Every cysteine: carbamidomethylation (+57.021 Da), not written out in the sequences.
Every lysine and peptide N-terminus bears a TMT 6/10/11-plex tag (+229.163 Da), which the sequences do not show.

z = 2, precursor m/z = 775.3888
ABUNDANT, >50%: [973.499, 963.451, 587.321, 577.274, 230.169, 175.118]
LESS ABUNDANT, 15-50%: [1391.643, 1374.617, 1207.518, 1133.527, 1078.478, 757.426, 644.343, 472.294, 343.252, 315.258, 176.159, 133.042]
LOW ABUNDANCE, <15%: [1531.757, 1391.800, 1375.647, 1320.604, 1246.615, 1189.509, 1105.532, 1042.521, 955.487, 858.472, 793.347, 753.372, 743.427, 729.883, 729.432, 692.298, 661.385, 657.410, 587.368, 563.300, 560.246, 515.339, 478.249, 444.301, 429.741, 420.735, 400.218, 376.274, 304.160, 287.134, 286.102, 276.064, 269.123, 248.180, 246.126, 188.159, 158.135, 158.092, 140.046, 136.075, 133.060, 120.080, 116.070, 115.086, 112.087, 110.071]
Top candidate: LEDGLTDCIER (very high)
Modified residues: only the fixed ones; Precursor error: -1.7 ppm; Bonds covered: 10 of 10; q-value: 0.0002; Taxon: Nematostella vectensis; Residues the ladder does not order: none
Peak annotations: {"230.17": "tag ion", "175.12": "y1", "963.45": "y8", "577.27": "y4", "587.32": "b3", "973.50": "b7", "343.25": "b1", "757.43": "b5", "315.26": "a1", "1133.53": "b8", "1207.52": "y10", "472.29": "b2", "1078.48": "y9", "133.04": "Imm-C(cam)", "644.34": "b4", "287.13": "y2-NH3", "858.47": "b6", "1375.65": "b10", "158.09": "y1-NH3", "112.09": "Imm-R-NH3", "729.43": "a5", "444.30": "a2", "1246.62": "b9", "560.25": "y4-NH3", "1105.53": "a8", "304.16": "y2", "793.35": "y6", "955.49": "b7-H2O", "692.30": "y5", "1189.51": "y10-H2O", "276.06": "int DC", "400.22": "y3-NH3"}

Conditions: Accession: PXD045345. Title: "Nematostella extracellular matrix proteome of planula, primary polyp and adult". This one is from Nematostella vectensis. Sample conditions: material: decellularized mesoglea (extracellular matrix). The digesting enzyme was trypsin. Tandem mass spectra were obtained on Q Exactive.